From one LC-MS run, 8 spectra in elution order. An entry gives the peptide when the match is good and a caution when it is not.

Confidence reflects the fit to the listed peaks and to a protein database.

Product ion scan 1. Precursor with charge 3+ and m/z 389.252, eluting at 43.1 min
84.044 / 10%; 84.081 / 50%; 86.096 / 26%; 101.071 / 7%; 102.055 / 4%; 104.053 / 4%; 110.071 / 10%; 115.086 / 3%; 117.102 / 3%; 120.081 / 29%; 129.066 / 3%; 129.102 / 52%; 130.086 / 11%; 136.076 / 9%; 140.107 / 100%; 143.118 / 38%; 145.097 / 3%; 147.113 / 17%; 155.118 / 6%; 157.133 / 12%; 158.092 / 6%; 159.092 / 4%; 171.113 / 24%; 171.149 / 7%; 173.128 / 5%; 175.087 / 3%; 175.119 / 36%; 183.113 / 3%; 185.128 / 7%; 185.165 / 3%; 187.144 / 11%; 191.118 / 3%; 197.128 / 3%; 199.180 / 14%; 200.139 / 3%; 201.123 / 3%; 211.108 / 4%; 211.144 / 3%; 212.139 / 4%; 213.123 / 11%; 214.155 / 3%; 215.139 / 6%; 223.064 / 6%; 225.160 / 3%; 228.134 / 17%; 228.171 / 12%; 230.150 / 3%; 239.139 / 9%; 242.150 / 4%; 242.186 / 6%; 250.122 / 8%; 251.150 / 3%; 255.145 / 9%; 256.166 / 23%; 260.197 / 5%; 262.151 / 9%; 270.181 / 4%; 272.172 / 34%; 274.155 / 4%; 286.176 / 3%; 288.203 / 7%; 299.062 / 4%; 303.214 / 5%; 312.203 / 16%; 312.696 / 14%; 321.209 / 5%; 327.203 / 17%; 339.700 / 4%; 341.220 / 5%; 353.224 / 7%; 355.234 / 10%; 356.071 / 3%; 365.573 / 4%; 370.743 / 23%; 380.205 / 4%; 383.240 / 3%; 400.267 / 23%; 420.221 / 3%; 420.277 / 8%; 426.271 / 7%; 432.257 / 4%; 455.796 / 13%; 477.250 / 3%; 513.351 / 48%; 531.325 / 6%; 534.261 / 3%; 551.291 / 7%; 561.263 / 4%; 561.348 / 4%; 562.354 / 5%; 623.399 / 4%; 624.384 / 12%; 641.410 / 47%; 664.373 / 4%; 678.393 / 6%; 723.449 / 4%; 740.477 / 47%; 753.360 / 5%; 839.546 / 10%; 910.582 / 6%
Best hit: AK(prop)AVVQLKPR
How sure: 0.90
Chemical formula: C53H96N16O13
Bonds covered: 9 of 9
Protein's organism: Homo sapiens
Observed mass: 1164.734 Da
Order not fixed by the main ion series: none
Peak annotations: 84.044 (immonium Q-NH3) | 84.081 (immonium K-NH3) | 86.096 (immonium L/I) | 101.071 (immonium Q) | 158.092 (y1-NH3) | 175.119 (y1) | 228.171 (a2) | 239.139 (b2-NH3) | 255.145 (y2-NH3) | 256.166 (b2) | 270.181 (internal AVV) | 272.172 (y2) | 312.696 (y5-NH3++) | 321.209 (y5++) | 327.203 (b3) | 341.220 (internal VQL) | 355.234 (internal K(prop)AV) | 365.573 (y9+++) | 370.743 (y6++) | 383.240 (y3-NH3) | 400.267 (y3) | 420.277 (y7++) | 426.271 (b4) | 455.796 (y8++) | 513.351 (y4) | 624.384 (y5-NH3) | 641.410 (y5) | 723.449 (y6-NH3) | 740.477 (y6) | 839.546 (y7) | 910.582 (y8)

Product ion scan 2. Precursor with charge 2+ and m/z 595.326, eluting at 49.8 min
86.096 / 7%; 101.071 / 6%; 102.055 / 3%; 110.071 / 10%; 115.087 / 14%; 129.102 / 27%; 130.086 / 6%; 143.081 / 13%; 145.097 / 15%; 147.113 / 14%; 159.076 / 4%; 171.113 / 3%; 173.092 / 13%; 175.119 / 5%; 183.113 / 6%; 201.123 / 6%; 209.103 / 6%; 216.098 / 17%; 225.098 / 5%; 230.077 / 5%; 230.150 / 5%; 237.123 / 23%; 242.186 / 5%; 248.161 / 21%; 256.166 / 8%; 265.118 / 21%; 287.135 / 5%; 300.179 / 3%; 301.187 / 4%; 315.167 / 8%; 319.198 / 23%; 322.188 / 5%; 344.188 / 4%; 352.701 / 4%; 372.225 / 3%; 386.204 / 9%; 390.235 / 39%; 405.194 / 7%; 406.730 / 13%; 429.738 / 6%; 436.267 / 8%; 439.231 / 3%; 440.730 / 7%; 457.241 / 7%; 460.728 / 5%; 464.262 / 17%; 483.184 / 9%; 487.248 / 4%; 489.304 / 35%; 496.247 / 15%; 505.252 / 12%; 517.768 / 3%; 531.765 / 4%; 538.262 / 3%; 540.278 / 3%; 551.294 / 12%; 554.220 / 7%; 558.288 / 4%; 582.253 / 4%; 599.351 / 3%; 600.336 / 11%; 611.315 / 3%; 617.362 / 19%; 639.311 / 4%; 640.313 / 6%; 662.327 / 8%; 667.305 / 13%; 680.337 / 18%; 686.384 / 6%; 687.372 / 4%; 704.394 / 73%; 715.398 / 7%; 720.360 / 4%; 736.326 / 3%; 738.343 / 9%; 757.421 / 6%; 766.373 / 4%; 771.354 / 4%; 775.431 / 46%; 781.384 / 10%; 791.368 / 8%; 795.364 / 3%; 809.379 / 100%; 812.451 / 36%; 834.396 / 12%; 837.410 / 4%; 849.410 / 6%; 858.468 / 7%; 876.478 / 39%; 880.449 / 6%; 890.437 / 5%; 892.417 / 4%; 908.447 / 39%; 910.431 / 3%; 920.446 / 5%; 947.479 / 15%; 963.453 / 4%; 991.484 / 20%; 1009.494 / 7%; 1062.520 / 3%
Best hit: TYIPPK(prop)GETK
How sure: 0.40
Observed mass: 1188.637 Da
Peak annotations: 86.096 (immonium L/I) | 102.055 (immonium E) | 129.102 (y1-H2O) | 130.086 (y1-NH3) | 147.113 (y1) | 230.150 (y2-H2O) | 237.123 (a2) | 248.161 (y2) | 265.118 (b2) | 406.730 (y7++) | 457.241 (b4-H2O) | 600.336 (y5-H2O) | 715.398 (y6) | 812.451 (y7)

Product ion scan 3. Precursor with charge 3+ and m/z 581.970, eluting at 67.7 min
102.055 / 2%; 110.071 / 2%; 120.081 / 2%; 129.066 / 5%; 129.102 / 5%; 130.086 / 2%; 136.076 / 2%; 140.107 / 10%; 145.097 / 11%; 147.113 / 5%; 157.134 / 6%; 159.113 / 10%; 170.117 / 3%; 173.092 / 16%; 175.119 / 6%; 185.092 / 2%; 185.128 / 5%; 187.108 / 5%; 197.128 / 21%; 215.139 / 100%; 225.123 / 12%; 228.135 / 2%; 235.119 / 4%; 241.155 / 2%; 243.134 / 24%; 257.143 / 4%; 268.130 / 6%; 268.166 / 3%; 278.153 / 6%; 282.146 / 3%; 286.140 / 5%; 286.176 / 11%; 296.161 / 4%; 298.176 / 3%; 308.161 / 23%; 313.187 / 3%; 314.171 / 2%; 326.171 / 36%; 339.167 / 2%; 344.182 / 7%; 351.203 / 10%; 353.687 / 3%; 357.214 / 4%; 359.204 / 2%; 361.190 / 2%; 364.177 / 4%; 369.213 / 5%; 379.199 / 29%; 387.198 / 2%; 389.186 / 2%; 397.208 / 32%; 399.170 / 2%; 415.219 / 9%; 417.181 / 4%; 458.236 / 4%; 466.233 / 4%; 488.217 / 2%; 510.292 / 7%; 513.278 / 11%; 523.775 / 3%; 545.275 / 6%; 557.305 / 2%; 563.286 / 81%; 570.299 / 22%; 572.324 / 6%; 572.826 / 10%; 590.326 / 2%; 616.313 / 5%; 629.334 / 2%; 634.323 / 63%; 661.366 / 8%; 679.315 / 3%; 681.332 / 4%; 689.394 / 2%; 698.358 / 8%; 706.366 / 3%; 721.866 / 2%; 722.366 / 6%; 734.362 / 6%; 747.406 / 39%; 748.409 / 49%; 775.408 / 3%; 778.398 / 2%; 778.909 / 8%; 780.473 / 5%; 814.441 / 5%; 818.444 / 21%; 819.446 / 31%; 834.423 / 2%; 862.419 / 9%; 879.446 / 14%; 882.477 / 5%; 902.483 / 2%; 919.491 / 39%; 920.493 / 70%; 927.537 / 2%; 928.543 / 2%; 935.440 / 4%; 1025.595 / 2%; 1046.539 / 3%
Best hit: IRDWYQK(prop)QGPGPSR
How sure: 0.40
Observed mass: 1742.888 Da
Peak annotations: 136.076 (immonium Y) | 175.119 (y1) | 257.143 (y5++) | 359.204 (y3) | 513.278 (y5) | 523.775 (b7++) | 570.299 (y6) | 616.313 (b9++) | 681.332 (y7-NH3) | 698.358 (y7) | 706.366 (a5) | 734.362 (b5) | 834.423 (a6) | 862.419 (b6) | 882.477 (y8) | 1046.539 (b7)

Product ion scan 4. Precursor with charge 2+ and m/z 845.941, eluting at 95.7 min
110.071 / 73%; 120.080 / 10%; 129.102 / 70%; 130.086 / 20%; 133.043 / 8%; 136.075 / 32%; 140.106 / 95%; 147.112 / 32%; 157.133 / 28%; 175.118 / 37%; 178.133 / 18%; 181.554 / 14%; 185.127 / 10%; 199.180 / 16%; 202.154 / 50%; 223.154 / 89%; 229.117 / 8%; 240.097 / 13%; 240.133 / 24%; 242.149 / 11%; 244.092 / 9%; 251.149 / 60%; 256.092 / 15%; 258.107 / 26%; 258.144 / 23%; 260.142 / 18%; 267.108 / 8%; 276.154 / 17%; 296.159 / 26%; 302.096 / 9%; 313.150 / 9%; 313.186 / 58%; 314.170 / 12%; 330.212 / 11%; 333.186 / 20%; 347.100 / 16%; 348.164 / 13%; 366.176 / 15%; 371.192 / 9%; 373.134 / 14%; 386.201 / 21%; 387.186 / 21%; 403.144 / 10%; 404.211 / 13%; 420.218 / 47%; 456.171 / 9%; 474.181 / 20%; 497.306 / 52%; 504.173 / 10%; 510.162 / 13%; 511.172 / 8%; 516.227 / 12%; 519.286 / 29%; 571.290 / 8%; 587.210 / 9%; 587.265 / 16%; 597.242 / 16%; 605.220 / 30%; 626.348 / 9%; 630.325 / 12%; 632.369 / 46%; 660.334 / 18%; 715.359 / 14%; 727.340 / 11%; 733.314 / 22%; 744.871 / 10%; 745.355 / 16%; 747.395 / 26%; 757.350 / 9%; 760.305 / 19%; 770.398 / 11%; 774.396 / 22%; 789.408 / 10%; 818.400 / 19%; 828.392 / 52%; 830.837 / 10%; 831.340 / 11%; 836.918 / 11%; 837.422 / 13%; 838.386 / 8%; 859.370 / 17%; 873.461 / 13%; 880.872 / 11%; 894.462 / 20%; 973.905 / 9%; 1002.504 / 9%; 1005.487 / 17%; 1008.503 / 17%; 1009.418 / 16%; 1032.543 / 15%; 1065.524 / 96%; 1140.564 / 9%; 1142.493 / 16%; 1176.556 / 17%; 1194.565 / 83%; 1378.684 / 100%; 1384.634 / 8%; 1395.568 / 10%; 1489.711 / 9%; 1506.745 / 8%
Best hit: K(prop)QK(prop)EGNFDIVSGTR
How sure: 0.60
Also possible: (prop)-KQK(prop)EGNFDIVSGTR (0.30)
Protein's organism: Homo sapiens
Observed mass: 1689.867 Da
Peak annotations (top candidate): 120.080 (immonium F) | 157.133 (a1) | 175.118 (y1) | 296.159 (b2-NH3) | 313.186 (b2) | 333.186 (y3) | 371.192 (internal K(prop)EG) | 420.218 (y4) | 497.306 (b3) | 519.286 (y5) | 626.348 (b4) | 632.369 (y6) | 744.871 (y13-H2O++) | 747.395 (y7) | 837.422 (p-NH3++) | 894.462 (y8) | 1008.503 (y9) | 1065.524 (y10) | 1176.556 (y11-H2O) | 1194.565 (y11) | 1378.684 (y12) | 1489.711 (y13-NH3) | 1506.745 (y13)

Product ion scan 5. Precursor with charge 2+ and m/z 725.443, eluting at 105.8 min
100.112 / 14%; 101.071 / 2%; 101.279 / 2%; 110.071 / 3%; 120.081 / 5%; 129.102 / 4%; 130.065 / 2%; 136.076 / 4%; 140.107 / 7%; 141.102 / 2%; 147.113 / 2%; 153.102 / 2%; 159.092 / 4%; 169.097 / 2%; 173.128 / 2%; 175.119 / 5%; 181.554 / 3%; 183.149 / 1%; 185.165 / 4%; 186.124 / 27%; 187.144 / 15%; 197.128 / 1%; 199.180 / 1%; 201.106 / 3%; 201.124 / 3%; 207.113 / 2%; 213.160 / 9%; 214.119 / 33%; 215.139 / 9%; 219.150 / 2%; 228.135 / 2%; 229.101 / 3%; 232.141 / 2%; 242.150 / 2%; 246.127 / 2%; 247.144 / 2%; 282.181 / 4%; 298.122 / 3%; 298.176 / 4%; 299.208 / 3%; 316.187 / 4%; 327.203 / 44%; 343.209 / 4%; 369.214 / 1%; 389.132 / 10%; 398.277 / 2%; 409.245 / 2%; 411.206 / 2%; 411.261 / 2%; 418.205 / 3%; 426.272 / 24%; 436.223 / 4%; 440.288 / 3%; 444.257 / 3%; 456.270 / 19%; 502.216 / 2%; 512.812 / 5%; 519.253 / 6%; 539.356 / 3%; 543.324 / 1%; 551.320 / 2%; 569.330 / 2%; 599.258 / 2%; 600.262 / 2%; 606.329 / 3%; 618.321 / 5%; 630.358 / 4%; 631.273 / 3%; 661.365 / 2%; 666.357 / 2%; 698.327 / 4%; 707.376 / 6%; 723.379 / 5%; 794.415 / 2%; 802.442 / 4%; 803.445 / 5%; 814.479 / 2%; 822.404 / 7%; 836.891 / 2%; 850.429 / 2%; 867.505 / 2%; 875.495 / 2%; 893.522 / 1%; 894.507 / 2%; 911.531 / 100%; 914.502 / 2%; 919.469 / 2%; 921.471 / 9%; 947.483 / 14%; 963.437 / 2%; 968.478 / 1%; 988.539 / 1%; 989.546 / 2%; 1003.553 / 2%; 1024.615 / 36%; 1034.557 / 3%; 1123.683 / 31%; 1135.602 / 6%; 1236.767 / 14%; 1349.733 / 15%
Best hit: NVIVIPK(prop)SVTPAR
How sure: 0.90
Chemical formula: C66H116N18O18
Bonds covered: 10 of 12
Protein's organism: Homo sapiens
Observed mass: 1448.871 Da
Order not fixed by the main ion series: N1-V2, P11-A12
Peak annotations: 141.102 (internal PA-CO) | 169.097 (internal PA) | 173.128 (internal VT-CO) | 175.119 (y1) | 185.165 (internal VI-CO) | 186.124 (a2) | 201.124 (internal VT) | 213.160 (internal VI) | 214.119 (b2) | 282.181 (internal PK(prop)) | 298.176 (internal VTP) | 299.208 (a3) | 327.203 (b3) | 343.209 (y3) | 369.214 (internal PK(prop)S) | 398.277 (a4) | 409.245 (b4-NH3) | 426.272 (b4) | 444.257 (y4) | 456.270 (y8++) | 512.812 (y9++) | 539.356 (b5) | 543.324 (y5) | 569.330 (internal PK(prop)SVT) | 630.358 (y6) | 814.479 (y7) | 893.522 (y8-H2O) | 894.507 (y8-NH3) | 911.531 (y8) | 1024.615 (y9) | 1123.683 (y10) | 1236.767 (y11)

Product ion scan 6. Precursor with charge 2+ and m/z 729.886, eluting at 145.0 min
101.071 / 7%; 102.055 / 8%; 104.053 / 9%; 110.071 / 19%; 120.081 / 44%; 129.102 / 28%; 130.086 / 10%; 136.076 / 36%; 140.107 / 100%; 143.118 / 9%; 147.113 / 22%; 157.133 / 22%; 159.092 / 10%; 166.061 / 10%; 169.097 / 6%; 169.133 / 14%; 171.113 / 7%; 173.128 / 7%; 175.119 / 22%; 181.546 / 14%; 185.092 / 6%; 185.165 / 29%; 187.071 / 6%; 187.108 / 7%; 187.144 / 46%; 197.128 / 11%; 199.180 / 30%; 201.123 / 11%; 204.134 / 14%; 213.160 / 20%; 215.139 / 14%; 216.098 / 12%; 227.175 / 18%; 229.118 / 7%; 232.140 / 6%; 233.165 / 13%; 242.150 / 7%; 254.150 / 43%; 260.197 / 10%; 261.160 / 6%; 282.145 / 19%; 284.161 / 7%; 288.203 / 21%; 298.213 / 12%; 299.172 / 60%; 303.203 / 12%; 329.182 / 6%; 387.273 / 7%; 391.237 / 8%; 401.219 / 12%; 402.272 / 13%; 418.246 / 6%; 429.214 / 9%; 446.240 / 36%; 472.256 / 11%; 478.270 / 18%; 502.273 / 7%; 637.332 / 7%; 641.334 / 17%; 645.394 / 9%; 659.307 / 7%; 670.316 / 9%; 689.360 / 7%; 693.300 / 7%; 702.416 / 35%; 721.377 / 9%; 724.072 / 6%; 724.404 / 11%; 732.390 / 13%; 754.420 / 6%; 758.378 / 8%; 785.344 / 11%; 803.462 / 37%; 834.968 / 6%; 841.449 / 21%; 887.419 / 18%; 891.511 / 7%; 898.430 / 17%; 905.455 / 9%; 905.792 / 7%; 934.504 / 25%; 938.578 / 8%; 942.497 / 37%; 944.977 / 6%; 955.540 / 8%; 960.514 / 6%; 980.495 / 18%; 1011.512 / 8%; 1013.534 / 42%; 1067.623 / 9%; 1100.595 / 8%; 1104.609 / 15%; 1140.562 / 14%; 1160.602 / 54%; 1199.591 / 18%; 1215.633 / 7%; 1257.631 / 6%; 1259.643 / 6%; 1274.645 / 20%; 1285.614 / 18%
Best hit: K(prop)NFATSLYSMIK
How sure: 0.90
Chemical formula: C67H107N15O19S
Bonds covered: 11 of 11
Protein's organism: Homo sapiens
Observed mass: 1457.757 Da
Order not fixed by the main ion series: none
Peak annotations: 104.053 (immonium M) | 120.081 (immonium F) | 129.102 (y1-H2O) | 130.086 (y1-NH3) | 136.076 (immonium Y) | 147.113 (y1) | 157.133 (a1) | 260.197 (y2) | 282.145 (b2-NH3) | 299.172 (b2) | 391.237 (y3) | 418.246 (a3) | 429.214 (b3-NH3) | 446.240 (b3) | 478.270 (y4) | 641.334 (y5) | 721.377 (p-NH3++) | 754.420 (y6) | 841.449 (y7) | 942.497 (y8) | 1013.534 (y9) | 1160.602 (y10) | 1257.631 (y11-NH3) | 1274.645 (y11)

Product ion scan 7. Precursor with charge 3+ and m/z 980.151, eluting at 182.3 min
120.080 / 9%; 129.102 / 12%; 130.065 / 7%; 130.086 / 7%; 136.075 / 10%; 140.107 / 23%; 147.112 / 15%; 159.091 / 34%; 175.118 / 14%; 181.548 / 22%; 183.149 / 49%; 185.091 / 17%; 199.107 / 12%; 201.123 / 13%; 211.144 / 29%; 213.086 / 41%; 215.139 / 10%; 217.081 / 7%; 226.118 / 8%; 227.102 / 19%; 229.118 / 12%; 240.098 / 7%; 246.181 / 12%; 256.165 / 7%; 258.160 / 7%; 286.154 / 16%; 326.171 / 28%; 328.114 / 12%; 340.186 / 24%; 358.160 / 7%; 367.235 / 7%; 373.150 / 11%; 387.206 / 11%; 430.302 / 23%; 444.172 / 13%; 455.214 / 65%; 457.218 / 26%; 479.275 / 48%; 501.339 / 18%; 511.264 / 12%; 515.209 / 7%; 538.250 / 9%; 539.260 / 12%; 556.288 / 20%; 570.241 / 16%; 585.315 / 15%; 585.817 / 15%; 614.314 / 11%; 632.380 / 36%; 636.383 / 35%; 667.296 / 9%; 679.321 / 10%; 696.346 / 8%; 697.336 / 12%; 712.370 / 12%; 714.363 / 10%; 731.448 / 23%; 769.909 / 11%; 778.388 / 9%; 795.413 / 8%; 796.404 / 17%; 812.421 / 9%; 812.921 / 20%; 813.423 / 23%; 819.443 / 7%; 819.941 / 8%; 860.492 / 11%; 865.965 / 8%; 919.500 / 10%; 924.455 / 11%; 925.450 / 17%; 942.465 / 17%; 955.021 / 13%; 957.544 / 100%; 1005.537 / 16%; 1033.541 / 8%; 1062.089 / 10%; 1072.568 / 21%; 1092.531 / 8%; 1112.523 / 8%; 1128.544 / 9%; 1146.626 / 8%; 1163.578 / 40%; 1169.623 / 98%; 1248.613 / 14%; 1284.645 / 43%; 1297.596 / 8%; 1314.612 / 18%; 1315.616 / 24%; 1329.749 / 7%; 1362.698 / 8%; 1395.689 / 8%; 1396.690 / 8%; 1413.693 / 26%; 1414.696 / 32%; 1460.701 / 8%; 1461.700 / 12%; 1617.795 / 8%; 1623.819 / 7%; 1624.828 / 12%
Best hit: VWGNVGTVEWADPIEDPDPEVMAK(prop)VK with an M+1 precursor
How sure: 0.90
Chemical formula: C133H201N31O42S
Bonds covered: 20 of 25
Protein's organism: Homo sapiens
Observed mass: 2937.431 Da (M+1 peak)
Order not fixed by the main ion series: V1-W2, G3-N4, G6-T7, A11-D12, P13-I14
Peak annotations: 129.102 (y1-H2O) | 130.086 (y1-NH3) | 147.112 (y1) | 159.091 (immonium W) | 183.149 (internal PI-CO) | 185.091 (internal DP-CO) | 199.107 (internal PE-CO) | 201.123 (internal TV) | 211.144 (internal PI) | 213.086 (internal DP) | 227.102 (internal PE) | 229.118 (internal VE) | 246.181 (y2) | 256.165 (internal AK(prop)) | 258.160 (a2) | 286.154 (b2) | 326.171 (internal DPI) | 328.114 (internal DPD) | 340.186 (internal PIE) | 358.160 (internal IED) | 373.150 (internal WAD) | 387.206 (internal MAK(prop)) | 430.302 (y3) | 455.214 (internal DPIE) | 457.218 (b4) | 479.275 (y8++) | 501.339 (y4) | 538.250 (internal PDPEV) | 539.260 (b5-NH3) | 556.288 (b5) | 585.315 (y10++) | 585.817 (y10++ 13C) | 632.380 (y5) | 667.296 (internal PIEDPD) | 696.346 (b7-H2O) | 697.336 (b7-NH3) | 712.370 (internal PEVMAK(prop)) | 714.363 (b7) | 731.448 (y6) | 795.413 (b8-H2O) | 796.404 (b8-NH3) | 812.421 (y14++) | 812.921 (y14++ 13C) | 813.423 (b8) | 860.492 (y7) | 924.455 (b9-H2O) | 925.450 (b9-NH3) | 942.465 (b9) | 957.544 (y8) | 1072.568 (y9) | 1128.544 (b10) | 1169.623 (y10) | 1284.645 (y11) | 1297.596 (b12-NH3) | 1314.612 (b12) | 1315.616 (b12 13C) | 1395.689 (y12-H2O) | 1396.690 (y12-H2O 13C) | 1413.693 (y12) | 1414.696 (y12 13C) | 1623.819 (y14) | 1624.828 (y14 13C)

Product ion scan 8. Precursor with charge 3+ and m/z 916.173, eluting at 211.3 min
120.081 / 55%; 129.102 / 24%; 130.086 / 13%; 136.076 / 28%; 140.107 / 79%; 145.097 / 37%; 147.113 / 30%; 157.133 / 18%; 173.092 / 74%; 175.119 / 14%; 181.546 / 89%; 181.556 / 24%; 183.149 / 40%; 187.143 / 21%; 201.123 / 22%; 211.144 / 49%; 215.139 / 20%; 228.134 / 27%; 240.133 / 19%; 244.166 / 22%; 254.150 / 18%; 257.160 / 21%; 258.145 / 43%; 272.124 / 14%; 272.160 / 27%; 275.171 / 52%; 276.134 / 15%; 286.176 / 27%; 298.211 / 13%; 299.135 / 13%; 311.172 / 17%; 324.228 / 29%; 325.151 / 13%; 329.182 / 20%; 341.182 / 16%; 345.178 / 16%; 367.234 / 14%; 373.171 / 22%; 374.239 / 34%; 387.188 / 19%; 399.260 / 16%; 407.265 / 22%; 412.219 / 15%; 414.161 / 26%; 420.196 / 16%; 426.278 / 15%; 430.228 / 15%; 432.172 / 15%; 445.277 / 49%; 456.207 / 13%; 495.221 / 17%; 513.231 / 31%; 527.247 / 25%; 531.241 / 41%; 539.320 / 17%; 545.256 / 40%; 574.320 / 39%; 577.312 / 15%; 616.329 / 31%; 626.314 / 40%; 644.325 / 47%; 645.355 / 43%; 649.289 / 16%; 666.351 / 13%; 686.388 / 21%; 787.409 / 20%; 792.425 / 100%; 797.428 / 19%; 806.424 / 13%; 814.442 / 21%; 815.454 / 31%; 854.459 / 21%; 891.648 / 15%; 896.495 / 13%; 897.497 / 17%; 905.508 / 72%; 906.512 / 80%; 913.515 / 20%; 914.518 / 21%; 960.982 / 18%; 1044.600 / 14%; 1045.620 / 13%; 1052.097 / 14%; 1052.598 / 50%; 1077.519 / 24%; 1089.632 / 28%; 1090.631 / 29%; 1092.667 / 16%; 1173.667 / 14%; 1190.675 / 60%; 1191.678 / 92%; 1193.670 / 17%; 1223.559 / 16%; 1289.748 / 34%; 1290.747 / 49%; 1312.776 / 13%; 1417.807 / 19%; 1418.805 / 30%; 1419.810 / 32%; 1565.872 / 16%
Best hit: TAVDSGIPLLTNFQVTK(prop)LFAEAVQK
How sure: 0.90
Chemical formula: C126H204N30O38
Bonds covered: 18 of 24
Protein's organism: Homo sapiens
Observed mass: 2745.497 Da
Order not fixed by the main ion series: T1-A2, S5-G6, P8-L9, L10-F13
Peak annotations: 120.081 (immonium F) | 129.102 (y1-H2O) | 130.086 (y1-NH3) | 145.097 (a2) | 147.113 (y1) | 173.092 (b2) | 244.166 (a3) | 254.150 (b3-H2O) | 257.160 (y2-H2O) | 258.145 (y2-NH3) | 272.124 (internal AEA) | 272.160 (b3) | 275.171 (y2) | 311.172 (internal LTN-H2O) | 324.228 (internal IPL) | 329.182 (internal LTN) | 373.171 (internal AVDS) | 374.239 (y3) | 387.188 (b4) | 399.260 (internal TK(prop)L) | 445.277 (y4) | 456.207 (b5-H2O) | 513.231 (b6-H2O) | 531.241 (b6) | 539.320 (internal PLLTN) | 574.320 (y5) | 616.329 (a7) | 626.314 (b7-H2O) | 644.325 (b7) | 645.355 (y6) | 686.388 (internal PLLTNF) | 792.425 (y7) | 854.459 (b9) | 905.508 (y8) | 906.512 (y8 13C) | 1052.097 (y18++) | 1089.632 (y9) | 1090.631 (y9 13C) | 1190.675 (y10) | 1289.748 (y11) | 1290.747 (y11 13C) | 1417.807 (y12) | 1418.805 (y12 13C) | 1419.810 (y12 13C2)

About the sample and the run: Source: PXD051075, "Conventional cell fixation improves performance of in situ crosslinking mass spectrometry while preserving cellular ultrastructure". Organisms in this study: Escherichia coli and Homo sapiens. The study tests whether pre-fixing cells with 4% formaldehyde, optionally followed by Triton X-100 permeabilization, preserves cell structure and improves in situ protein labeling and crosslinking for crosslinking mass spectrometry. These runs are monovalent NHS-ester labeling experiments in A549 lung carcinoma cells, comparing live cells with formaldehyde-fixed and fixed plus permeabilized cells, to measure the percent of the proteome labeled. Sample conditions: strain: A549; material: cells; treatment: no fixation; dose: 1 mM labeling reagent; time: 30 min labeling; medium: Ham's F-12K with 10% FBS. Proteolysis was carried out with trypsin. Spectra were acquired by HCD fragmentation; the instrument was Orbitrap Eclipse.